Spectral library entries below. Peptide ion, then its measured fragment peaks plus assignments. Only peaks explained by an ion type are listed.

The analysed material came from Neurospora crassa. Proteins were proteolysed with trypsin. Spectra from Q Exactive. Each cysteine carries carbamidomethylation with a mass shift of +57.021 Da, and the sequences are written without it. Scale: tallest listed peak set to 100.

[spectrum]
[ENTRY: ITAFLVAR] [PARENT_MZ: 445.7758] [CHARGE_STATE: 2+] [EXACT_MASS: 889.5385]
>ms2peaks
175.119 <100> (y1)
676.414 <66> (y6)
120.081 <56> (F immonium)
777.463 <44> (y7)
187.144 <42> (a2)
197.129 <40> (b2-H2O)
605.378 <33> (y5)
458.308 <28> (y4)
345.224 <19> (y3)
158.092 <18> (y1-NH3)
215.139 <16> (b2)
320.159 <11> (internal TAF)
112.087 <10> (R-NH3 immonium)
268.165 <10> (b3-H2O)
246.156 <9> (y2)
229.129 <9> (y2-NH3)
Confidence: very strong, 99%

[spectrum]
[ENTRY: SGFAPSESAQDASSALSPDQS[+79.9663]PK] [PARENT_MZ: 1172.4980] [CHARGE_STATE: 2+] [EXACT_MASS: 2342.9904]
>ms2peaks
120.081 <100> (F immonium)
292.129 <87> (b3)
653.327 <63> (y6-H3PO4)
751.304 <54> (y6)
244.166 <38> (y2)
296.124 <34> (internal PSE-H2O)
740.359 <34> (y7-H3PO4)
185.092 <29> (internal PS)
314.135 <28> (internal PSE)
838.334 <25> (y7)
401.168 <23> (internal PSES)
600.265 <20> (internal PSESAQ)
363.166 <19> (b4)
522.195 <18> (y4-NH3)
441.245 <17> (y4-H3PO4)
169.098 <16> (internal AP)
167.082 <15> (internal PS-H2O)
313.188 <15> (y3-H3PO4)
411.165 <15> (y3)
1098.544 <13> (y11-H3PO4)
129.102 <13> (y1-H2O)
853.449 <12> (y8-H3PO4)
472.203 <12> (internal PSESA)
226.155 <10> (y2-H2O)
141.103 <10> (internal AP-CO)
1011.505 <10> (y10-H3PO4)
1022.446 <9> (y9)
157.098 <9> (internal PS-CO)
1169.592 <9> (y12-H3PO4)
539.220 <9> (y4)
951.425 <8> (y8)
1284.615 <8> (y13-H3PO4)
Confidence: very strong, 99%

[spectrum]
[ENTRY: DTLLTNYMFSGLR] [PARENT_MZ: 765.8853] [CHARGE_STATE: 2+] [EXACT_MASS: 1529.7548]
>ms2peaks
312.155 <100> (b3-H2O)
1088.519 <84> (y9)
987.470 <47> (y8)
710.365 <45> (y6)
217.082 <42> (b2)
215.139 <39> (internal TL)
199.071 <35> (b2-H2O)
873.428 <35> (y7)
579.325 <34> (y5)
330.166 <29> (b3)
1201.602 <28> (y10)
136.076 <27> (Y immonium)
175.119 <26> (y1)
187.144 <24> (internal TL-CO)
197.128 <23> (internal TL-H2O)
189.087 <20> (a2)
432.258 <19> (y4)
199.180 <16> (internal LL-CO)
120.081 <14> (F immonium)
345.223 <12> (y3)
216.098 <10> (internal TN)
379.160 <9> (internal TNY)
227.175 <8> (internal LL)
1071.495 <8> (y9-NH3)
970.442 <7> (y8-NH3)
278.113 <6> (internal NY)
443.251 <6> (b4)
415.228 <6> (y4-NH3)
1184.587 <6> (y10-NH3)
562.301 <6> (y5-NH3)
1183.591 <5> (y10-H2O)
1070.504 <5> (y9-H2O)
158.092 <5> (y1-NH3)
Confidence: very strong, 99%